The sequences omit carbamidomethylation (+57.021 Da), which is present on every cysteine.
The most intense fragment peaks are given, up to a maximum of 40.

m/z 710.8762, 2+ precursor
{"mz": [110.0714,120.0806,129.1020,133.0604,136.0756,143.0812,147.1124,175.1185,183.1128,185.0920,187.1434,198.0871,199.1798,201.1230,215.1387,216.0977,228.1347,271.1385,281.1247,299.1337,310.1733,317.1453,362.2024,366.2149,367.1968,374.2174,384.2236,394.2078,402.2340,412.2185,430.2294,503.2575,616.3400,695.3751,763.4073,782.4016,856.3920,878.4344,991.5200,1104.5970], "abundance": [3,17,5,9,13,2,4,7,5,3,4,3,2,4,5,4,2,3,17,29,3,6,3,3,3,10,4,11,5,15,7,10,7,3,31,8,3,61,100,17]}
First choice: GGTTIIDFLEAQR
How sure: 0.99
Modified residues: none | Formula: C62H101N17O21 | Monoisotopic mass: 1419.7358 Da | Intensity explained: 75% | Protein: Outer membrane protein, cobalt-zinc-cadmium efflux system (SAMN05444388_11472, A0A1M5UNJ6) | Precursor neutral mass: 1419.738 Da | Order not shown by the fragments: G1-T3, A11-Q12
Fragment assignments: 991.5200 is y8, 878.4344 is y7, 763.4073 is y6, 299.1337 is b4-H2O, 120.0806 is imm(F), 1104.5970 is y9, 412.2185 is b5-H2O, 503.2575 is y4, 374.2174 is y3, 175.1185 is y1, 616.3400 is y5, 430.2294 is b5, 317.1453 is b4, 402.2340 is a5, 215.1387 is internal TI, 187.1434 is internal TI-CO, 216.0977 is b3, 198.0871 is b3-H2O

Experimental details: The analysed material came from Flavobacterium johnsoniae. Sample conditions: strain: CJ1827 (streptomycin-resistant derivative of ATCC 17061); material: cell lysate; medium: Casitone Yeast Extract (CYE); extract: anti-GFP co-immunoprecipitation after DSSO cross-linking. Digest: trypsin. The instrument in this experiment was Q Exactive Plus. Where isotope peaks gave a fragment's charge, it was converted to its singly charged m/z.